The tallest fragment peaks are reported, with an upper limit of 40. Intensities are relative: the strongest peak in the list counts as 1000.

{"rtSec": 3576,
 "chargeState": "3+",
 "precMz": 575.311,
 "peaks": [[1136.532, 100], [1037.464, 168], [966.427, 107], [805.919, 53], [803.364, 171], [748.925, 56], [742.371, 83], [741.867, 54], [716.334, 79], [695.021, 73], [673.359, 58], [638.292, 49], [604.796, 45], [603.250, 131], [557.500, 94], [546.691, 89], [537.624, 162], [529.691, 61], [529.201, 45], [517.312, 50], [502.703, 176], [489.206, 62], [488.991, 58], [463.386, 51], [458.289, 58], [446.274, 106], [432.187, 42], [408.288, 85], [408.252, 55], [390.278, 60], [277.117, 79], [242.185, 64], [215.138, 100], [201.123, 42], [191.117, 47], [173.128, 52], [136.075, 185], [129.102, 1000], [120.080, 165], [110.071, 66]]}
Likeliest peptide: LKAFKVAYSLNGHEF
Match confidence: 99%
Modified residues: none
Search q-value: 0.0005
Protein match: Lactadherin (MFGE8, Q08431)
Position in protein: 155-169
Taxon: Homo sapiens
Observed mass: 1722.911 Da
Residues the ladder does not order: A3-K5, H13-F15
Identified fragments:
* 110.071 = H immonium
* 120.080 = F immonium
* 136.075 = Y immonium
* 242.185 = b2
* 277.117 = y2-H2O
* 432.187 = y3
* 446.274 = int. AFKV
* 489.206 = y4
* 603.250 = y5
* 716.334 = y6
* 741.867 = y13^2
* 742.371 = y13^2 iso1
* 803.364 = y7
* 805.919 = y14^2
* 966.427 = y8
* 1037.464 = y9
* 1136.532 = y10

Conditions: The analysed material came from Homo sapiens. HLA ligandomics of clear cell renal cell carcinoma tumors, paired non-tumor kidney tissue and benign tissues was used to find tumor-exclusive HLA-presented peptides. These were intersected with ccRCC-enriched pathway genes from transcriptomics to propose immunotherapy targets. Recorded for this sample: material: tumor tissue; clinical group: clear cell renal cell carcinoma; extract: HLA class II peptides (Tü39 and L243 immunoprecipitation). The samples were not digested with a protease. Measured on LTQ Orbitrap (HCD).